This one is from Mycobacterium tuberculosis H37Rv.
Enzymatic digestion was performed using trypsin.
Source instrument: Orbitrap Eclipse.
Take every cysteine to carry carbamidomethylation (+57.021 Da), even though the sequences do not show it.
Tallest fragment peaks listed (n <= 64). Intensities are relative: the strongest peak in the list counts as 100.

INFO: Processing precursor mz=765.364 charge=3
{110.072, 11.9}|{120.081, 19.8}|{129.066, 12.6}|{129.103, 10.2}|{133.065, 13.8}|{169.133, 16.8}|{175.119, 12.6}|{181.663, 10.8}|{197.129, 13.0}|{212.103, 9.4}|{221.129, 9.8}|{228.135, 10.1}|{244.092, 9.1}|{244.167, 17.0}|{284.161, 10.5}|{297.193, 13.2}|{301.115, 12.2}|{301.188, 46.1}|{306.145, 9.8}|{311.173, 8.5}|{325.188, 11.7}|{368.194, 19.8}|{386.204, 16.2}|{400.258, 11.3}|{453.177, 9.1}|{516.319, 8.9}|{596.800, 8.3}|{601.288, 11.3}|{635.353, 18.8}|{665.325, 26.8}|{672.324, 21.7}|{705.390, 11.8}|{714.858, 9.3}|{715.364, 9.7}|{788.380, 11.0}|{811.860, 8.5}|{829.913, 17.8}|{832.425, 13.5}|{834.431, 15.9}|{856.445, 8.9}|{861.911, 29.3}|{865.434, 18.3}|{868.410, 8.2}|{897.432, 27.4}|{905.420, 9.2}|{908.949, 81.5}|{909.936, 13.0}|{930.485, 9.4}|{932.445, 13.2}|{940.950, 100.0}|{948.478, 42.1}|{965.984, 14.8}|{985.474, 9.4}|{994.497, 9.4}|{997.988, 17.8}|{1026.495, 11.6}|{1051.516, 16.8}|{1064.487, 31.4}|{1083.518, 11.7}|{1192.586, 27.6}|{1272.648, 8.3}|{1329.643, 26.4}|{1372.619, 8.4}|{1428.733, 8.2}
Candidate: GAN(+0.98)GISAFM(+15.99)VHKDDEGFTVGPK (secure)
Theoretical neutral mass: 2293.0685 Da | Intensity explained: 61% | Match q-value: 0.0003 | Taxon: Mycobacterium tuberculosis
Ions assigned:
| m/z | ion |
|---|---|
| 110.07 | H immonium |
| 120.08 | F immonium |
| 129.07 | b2 |
| 129.10 | y1-H2O |
| 244.09 | b3 |
| 244.17 | y2 |
| 284.16 | y3-NH3 |
| 301.12 | b4 |
| 301.19 | y3 |
| 306.15 | int. SAF |
| 400.26 | y4 |
| 596.80 | y11 2+ |
| 665.33 | y12 2+ |
| 705.39 | y7 |
| 714.86 | y13 2+ |
| 715.36 | y13 2+ M+1 |
| 788.38 | y14 2+ |
| 829.91 | y15-CH4SO 2+ |
| 834.43 | y8 |
| 861.91 | y15 2+ |
| 865.43 | y16-CH4SO 2+ |
| 897.43 | y16 2+ |
| 908.95 | y17-CH4SO 2+ |
| 932.45 | y9-NH3 |
| 940.95 | y17 2+ |
| 1051.52 | y20-CH4SO 2+ |
| 1064.49 | y10 |
| 1083.52 | y20 2+ |
| 1192.59 | y11 |
| 1329.64 | y12 |
| 1428.73 | y13 |